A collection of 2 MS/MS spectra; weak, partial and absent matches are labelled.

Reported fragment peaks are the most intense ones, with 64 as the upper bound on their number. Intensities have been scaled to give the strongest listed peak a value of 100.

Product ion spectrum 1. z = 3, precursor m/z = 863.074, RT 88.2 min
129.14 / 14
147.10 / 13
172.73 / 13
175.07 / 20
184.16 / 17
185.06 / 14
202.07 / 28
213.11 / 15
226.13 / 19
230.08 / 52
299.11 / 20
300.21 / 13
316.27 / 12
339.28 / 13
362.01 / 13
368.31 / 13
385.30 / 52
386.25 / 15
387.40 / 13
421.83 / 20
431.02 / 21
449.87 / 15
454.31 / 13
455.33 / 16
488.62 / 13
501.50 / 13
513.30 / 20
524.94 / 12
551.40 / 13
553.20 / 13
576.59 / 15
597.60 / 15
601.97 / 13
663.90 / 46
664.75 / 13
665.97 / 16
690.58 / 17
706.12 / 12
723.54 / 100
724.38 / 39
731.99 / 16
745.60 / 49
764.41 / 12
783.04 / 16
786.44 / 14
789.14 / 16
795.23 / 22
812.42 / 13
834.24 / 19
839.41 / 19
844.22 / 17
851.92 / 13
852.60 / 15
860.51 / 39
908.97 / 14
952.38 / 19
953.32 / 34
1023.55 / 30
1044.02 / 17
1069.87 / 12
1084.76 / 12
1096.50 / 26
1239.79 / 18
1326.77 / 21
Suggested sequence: NDS[Phospho]SSISNNVYSSEYHPIKPLR (confidence 40%); alternatively NDSSS[Phospho]ISNNVYSSEYHPIKPLR (confidence 30%); alternatively NDSS[Phospho]SISNNVYSSEYHPIKPLR (confidence 20%); alternatively NDSSSIS[Phospho]NNVYSSEYHPIKPLR (confidence 5%)
These differ only in where the modification sits.
Peak identities (top candidate): 175.07: y1 +R, 385.30: y3 +PL, 513.30: y4 +K, 723.54: y6 +PI, 860.51: y7 +H, 431.02: y7++, 1023.55: y8 +Y, 1239.79: y10 +SE, 1326.77: y11 +S, 663.90: y11++, 745.60: y12++ +Y, 795.23: y13++ +V, 851.92: y14++ +N, 908.97: y15++ +N, 952.38: y16++ +S, 1096.50: y19++ +SSI, 230.08: b2 +ND, 783.04: b14++, 368.31: y3-NH3, 213.11: b2-NH3, 299.11: b3-H3PO4, 553.20: b5-H2O, 202.07: a2, 386.25: y3 iso1, 724.38: y6 iso1

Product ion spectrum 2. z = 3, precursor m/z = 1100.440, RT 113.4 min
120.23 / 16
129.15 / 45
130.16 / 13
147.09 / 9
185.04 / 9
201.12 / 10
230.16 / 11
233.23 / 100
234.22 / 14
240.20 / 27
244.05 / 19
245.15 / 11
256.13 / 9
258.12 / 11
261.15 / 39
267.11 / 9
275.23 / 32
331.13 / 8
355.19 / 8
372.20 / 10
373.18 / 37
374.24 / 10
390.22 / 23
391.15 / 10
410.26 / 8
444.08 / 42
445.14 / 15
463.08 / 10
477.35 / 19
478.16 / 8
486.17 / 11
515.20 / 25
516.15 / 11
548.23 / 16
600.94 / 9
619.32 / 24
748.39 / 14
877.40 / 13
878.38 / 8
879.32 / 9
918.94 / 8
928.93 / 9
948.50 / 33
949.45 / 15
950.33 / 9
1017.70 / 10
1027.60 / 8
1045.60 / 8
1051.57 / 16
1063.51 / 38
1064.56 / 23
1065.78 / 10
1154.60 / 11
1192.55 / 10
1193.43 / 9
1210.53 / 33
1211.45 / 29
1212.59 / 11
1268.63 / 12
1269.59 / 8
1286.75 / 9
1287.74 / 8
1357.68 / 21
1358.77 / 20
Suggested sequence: FIEATKES[Phospho]DEDS[Phospho]DADEFFDAEEAASDKK (confidence 45%); alternatively FIEAT[Phospho]KESDEDS[Phospho]DADEFFDAEEAASDKK (confidence 35%); alternatively FIEAT[Phospho]KES[Phospho]DEDSDADEFFDAEEAASDKK (confidence 20%)
These differ only in where the modification sits.
Peak identities (top candidate): 147.09: y1 +K, 275.23: y2 +K, 477.35: y4 +SD, 548.23: y5 +A, 619.32: y6 +A, 748.39: y7 +E, 877.40: y8 +E, 948.50: y9 +A, 1063.51: y10 +D, 1210.53: y11 +F, 1357.68: y12 +F, 261.15: b2 +FI, 410.26: b7++, 129.15: y1-H2O, 1192.55: y11-H2O, 928.93: y17-H3PO4++, 233.23: a2, 372.20: b3-H2O or y3-H2O, 390.22: y3 or b3, 878.38: y8 iso1, 949.45: y9 iso1, 1064.56: y10 iso1, 1211.45: y11 iso1, 1358.77: y12 iso1

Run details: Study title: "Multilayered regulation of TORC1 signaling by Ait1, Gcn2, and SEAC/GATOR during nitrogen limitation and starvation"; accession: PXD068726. This one is from Saccharomyces cerevisiae. The study examines how the TORC1 regulators Ait1, Gcn2 and SEAC/GATOR tune TORC1 signalling in budding yeast as cells shift from glutamine to proline medium and then to complete nitrogen starvation. Phosphoproteomics, with total protein measured from the enrichment flow-through, is compared across mutant strains and nitrogen conditions. Digestion protease: trypsin. The data come from Orbitrap Fusion Lumos. MS2 resolution: low (0.5 m/z tolerance).